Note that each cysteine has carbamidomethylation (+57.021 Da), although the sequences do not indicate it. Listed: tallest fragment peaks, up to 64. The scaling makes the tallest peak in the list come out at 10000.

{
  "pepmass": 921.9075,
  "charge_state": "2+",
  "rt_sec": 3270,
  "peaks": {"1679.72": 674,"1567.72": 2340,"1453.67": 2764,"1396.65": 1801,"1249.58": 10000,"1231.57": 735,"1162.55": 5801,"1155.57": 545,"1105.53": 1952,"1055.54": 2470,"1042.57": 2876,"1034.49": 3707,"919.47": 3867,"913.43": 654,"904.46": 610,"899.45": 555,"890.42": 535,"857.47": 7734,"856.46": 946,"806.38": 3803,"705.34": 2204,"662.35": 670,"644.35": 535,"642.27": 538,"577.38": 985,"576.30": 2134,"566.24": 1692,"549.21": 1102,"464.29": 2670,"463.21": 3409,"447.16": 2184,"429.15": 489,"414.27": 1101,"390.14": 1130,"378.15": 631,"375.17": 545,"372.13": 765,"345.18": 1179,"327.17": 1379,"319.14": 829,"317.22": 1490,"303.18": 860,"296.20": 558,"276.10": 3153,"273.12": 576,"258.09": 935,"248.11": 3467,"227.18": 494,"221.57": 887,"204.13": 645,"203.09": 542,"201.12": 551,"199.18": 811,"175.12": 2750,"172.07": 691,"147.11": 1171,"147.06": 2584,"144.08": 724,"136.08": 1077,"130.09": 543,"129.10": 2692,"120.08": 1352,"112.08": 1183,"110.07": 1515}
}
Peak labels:
Imm-F 120.08
a_1 147.06
int(NG) 172.07
y_1 175.12
a_2 248.11
b_2-H2O 258.09
int(TNG) 273.12
b_2 276.10
y_2 303.18
int(NGF) 319.14
b_3-H2O 372.13
b_3 390.14
b_4-H2O 429.15
b_4 447.16
y_3 463.21
y_4 576.30
y_5 705.34
y_6 806.38
y_7 919.47
y_8 1034.49
y_9 1105.53
y_10 1162.55
y_11-H2O 1231.57
y_11 1249.58
y_12 1396.65
y_13 1453.67
y_14 1567.72
Match: [Carbamyl]-MTNGFSGADLTEICQR - confident, 99%
Mods: carbamylation on the N-terminus
Elemental formula: C74H119N23O28S2
Theoretical neutral mass: 1841.8036 Da
Precursor mass error: -1.7 ppm
Share of listed intensity explained: 59%
Bond coverage: 14 of 15
Measured neutral mass: 1841.800 Da

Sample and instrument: Sample source (organism): Homo sapiens. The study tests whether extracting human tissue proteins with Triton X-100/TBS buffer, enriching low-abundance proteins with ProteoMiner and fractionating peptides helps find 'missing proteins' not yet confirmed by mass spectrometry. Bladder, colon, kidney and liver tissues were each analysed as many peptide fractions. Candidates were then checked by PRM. Conditions of this sample: material: liver tissue; method: LC-MS/MS, Q Exactive HF. Cleavage enzyme: trypsin. Which fragmentation method? HCD.